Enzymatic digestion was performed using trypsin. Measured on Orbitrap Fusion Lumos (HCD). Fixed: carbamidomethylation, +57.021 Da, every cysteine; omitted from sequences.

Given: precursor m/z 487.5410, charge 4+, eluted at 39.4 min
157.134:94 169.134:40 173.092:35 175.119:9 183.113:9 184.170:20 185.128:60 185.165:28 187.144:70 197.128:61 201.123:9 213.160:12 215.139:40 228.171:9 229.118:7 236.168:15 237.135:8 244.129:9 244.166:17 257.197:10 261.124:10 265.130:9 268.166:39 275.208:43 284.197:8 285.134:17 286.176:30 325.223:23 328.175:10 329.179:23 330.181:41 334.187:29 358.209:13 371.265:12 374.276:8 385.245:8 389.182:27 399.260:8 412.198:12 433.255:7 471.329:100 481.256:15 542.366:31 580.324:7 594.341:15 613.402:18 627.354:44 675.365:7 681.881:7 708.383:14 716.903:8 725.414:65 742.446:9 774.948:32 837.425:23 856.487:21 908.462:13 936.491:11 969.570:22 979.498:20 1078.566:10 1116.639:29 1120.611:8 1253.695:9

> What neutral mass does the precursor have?
Neutral mass: 1946.135 Da; formula: (m/z − 1.00728) × 4.

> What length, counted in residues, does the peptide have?
It contains 18 residues.

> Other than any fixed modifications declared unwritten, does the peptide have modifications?
No, nothing to report.

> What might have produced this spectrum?
LTAIVPVHFINEAAPVKK 0.99

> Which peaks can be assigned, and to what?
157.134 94 internal-AI-CO
169.134 40 ?
173.092 35 internal-TA
175.119 9 ?
183.113 9 ?
184.170 20 ?
185.128 60 internal-AI
185.165 28 internal-IV-CO
187.144 70 a2
197.128 61 b2-H2O
201.123 9 ?
213.160 12 internal-IV
215.139 40 b2
228.171 9 internal-VK
229.118 7 ?
236.168 15 y4^2+
237.135 8 internal-VH
244.129 9 ?
244.166 17 ?
257.197 10 y2-H2O
261.124 10 ?
265.130 9 ?
268.166 39 b3-H2O
275.208 43 y2
284.197 8 internal-AIV
285.134 17 internal-HF
286.176 30 b3
325.223 23 internal-PVK
328.175 10 ?
329.179 23 ?
330.181 41 ?
334.187 29 internal-PVH
358.209 13 ?
371.265 12 a4
374.276 8 y3
385.245 8 internal-TAIV
389.182 27 ?
399.260 8 b4
412.198 12 ?
433.255 7 internal-VPVH
471.329 100 y4
481.256 15 internal-PVHF
542.366 31 y5
580.324 7 ?
594.341 15 internal-PVHFI
613.402 18 y6
627.354 44 y11^2+
675.365 7 ?
681.881 7 ?
708.383 14 internal-PVHFIN
716.903 8 y13-NH3^2+
725.414 65 y13^2+
742.446 9 y7
774.948 32 y14^2+
837.425 23 ?
856.487 21 y8
908.462 13 ?
936.491 11 ?
969.570 22 y9
979.498 20 ?
1078.566 10 ?
1116.639 29 y10
1120.611 8 ?
1253.695 9 y11

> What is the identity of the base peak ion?
The annotation at m/z 471.329 is y4, which stands for the last 4 residues (PVKK), charge 1+.

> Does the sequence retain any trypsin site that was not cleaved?
No cut occurred after K17, so the count is 1.

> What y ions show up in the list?
y2, y3, y4, y5, y6, y7, y8, y9, y10, y11, y13 and y14.